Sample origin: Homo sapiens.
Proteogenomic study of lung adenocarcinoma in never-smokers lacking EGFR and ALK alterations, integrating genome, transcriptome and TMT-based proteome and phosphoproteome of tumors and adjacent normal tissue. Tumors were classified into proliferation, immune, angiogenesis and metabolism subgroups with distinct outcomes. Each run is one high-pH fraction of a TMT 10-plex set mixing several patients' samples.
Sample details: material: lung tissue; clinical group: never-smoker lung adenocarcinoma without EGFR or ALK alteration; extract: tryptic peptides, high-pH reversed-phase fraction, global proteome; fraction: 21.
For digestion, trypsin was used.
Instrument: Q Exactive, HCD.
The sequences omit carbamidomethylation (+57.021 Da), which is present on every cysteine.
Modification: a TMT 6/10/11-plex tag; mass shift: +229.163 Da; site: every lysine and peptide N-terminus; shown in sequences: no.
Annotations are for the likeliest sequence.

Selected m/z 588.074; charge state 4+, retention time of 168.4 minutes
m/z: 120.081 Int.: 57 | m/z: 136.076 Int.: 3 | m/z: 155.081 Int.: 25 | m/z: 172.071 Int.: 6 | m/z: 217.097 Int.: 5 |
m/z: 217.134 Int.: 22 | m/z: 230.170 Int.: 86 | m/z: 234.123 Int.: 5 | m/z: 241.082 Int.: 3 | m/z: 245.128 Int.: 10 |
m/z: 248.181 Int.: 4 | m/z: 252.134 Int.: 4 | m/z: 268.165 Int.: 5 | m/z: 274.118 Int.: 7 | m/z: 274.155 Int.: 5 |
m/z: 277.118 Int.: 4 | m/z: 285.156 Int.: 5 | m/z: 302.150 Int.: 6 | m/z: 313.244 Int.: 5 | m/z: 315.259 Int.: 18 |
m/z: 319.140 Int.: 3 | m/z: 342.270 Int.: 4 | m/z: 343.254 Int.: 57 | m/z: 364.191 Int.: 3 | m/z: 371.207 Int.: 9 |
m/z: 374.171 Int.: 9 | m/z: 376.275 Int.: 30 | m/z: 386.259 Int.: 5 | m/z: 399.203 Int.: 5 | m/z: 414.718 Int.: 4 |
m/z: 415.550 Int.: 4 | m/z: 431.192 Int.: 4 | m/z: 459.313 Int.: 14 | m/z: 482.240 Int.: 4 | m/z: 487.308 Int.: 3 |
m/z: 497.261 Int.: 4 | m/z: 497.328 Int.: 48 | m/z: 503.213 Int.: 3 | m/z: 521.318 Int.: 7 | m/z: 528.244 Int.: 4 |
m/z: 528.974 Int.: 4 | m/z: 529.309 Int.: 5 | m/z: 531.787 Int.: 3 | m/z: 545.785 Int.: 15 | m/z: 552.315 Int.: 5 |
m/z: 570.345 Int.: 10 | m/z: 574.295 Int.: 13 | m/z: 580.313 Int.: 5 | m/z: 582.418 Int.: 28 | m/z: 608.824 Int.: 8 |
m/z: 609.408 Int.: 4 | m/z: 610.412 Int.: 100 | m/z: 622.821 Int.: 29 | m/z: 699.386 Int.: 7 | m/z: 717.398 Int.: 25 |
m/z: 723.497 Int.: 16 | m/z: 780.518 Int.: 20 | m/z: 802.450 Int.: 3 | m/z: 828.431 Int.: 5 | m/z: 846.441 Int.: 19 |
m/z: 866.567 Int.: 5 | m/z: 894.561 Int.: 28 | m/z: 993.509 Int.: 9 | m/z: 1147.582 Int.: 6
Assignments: [(376.28, "y1"), (343.25, "b1"), (497.33, "b3"), (610.41, "b4"), (723.50, "b5"), (780.52, "b6"), (894.56, "b7"), (459.31, "y2-CH4SO"), (717.40, "y4-CH4SO"), (846.44, "y5-CH4SO"), (993.51, "y6-CH4SO"), (1147.58, "y8-CH4SO"), (315.26, "a1"), (582.42, "a4"), (866.57, "a7"), (155.08, "internal PG"), (172.07, "internal GN"), (217.13, "internal FP-CO"), (245.13, "internal FP"), (252.13, "internal PGP"), (268.17, "internal PGL"), (277.12, "internal FE"), (285.16, "internal LGN"), (302.15, "internal FPG"), (319.14, "internal GNF"), (374.17, "internal PFE"), (399.20, "internal FPGP"), (431.19, "internal GPFE"), (503.21, "internal PFEE"), (528.24, "internal PGPFE"), (552.32, "internal PGLLGN"), (120.08, "immonium F"), (230.17, "whole tag")]
Matches:
* LPGLLGNFPGPFEEEM[Oxidation]K (90%)
PTMs: oxidation on M16
Molecular formula: C103[13C]8H171N21[15N]2O30S
Monoisotopic mass: 2348.2492 Da
Explained intensity: 78%
Bond coverage: 7 of 16
Source protein: Acid ceramidase (ASAH1, Q13510)
Taxon: Homo sapiens
Residues whose order the peaks leave open: P2-G3, F8-M16